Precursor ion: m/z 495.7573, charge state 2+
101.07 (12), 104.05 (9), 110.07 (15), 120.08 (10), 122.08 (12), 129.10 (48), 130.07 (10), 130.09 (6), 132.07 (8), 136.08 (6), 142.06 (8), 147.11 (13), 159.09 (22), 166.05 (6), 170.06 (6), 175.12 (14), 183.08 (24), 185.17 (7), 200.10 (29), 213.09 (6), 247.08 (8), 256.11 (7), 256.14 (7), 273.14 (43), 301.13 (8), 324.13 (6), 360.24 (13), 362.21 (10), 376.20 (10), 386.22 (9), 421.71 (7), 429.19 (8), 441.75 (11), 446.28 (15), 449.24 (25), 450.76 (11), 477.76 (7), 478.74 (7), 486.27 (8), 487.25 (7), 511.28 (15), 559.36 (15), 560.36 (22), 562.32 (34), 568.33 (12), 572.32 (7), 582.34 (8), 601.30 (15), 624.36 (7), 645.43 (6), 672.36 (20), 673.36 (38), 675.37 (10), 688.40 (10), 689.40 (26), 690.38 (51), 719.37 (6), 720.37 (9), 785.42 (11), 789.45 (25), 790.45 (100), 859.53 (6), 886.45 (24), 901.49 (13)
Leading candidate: NWQLSSQK
Match probability: 99%
Calculated mass: 989.4930 Da
Mass error: +7.1 ppm
Explained intensity: 32%
Cleavages seen: 5 of 7
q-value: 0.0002
From protein: DNA helicase II (DEACI_2538, A0A8S0WPQ5)
Taxon: Acididesulfobacillus acetoxydans
Precursor neutral mass: 989.500 Da
Marked peaks: 101.07 [Imm-Q]; 129.10 [y1-H2O+]; 130.09 [y1-NH3+]; 147.11 [y1+]; 159.09 [Imm-W]; 273.14 [a2+]; 301.13 [b2+]; 362.21 [y3+]; 429.19 [b3+]; 449.24 [y4+]; 562.32 [y5+]; 673.36 [y6-NH3+]; 690.38 [y6+]

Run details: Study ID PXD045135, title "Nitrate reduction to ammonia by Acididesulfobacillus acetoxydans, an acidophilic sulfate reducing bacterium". The sample was obtained from Acididesulfobacillus acetoxydans. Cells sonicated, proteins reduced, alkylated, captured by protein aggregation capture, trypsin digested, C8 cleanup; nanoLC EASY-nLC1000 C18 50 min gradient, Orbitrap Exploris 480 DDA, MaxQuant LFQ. Proteins were subjected to digestion with trypsin. These are HCD spectra acquired on Orbitrap Exploris 480.